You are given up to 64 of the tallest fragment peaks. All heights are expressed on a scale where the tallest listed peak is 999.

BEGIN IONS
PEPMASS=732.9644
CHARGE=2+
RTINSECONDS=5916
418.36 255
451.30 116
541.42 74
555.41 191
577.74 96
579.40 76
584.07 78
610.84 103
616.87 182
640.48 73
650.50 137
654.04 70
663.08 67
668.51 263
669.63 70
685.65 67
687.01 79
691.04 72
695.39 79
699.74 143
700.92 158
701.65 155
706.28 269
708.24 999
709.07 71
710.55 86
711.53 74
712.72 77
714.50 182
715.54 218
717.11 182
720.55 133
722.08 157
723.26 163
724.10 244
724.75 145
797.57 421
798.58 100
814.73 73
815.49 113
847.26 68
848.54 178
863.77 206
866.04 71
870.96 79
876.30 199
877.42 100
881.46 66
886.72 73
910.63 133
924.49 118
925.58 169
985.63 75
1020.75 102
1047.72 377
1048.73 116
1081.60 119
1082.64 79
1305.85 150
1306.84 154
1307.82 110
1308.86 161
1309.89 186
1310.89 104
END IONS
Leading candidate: [TMTpro]-IHIFAQK[TMTpro]
Confidence: very strong
Mass error: +2.2 ppm; Explained intensity: 29%; Cleavages seen: 6 of 6; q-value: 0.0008; Species: Homo sapiens
Peak labels:
- 418.36: b1
- 451.30: y1
- 555.41: b2
- 579.40: y2
- 640.48: a3
- 650.50: y3 or b3-H2O
- 668.51: b3
- 669.63: b3 isotope
- 724.10: precursor-H2O²⁺
- 797.57: y4
- 798.58: y4 isotope
- 815.49: b4
- 886.72: b5
- 910.63: y5
- 1047.72: y6
- 1048.73: y6 isotope

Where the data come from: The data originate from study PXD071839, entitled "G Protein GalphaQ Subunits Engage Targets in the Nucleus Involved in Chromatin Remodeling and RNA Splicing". The sample under study is from Homo sapiens. Conditions of this sample: strain: HEK293A; material: cells; extract: streptavidin pulldown of biotinylated proteins; multiplexed conditions: Galphaq(Q209L)-TurboID, Galphaq(wild type)-TurboID, TurboID-CaaX control. Protease used: trypsin. Instrument = Orbitrap Fusion; fragmentation = CID. Fragment tolerance: 0.5 m/z.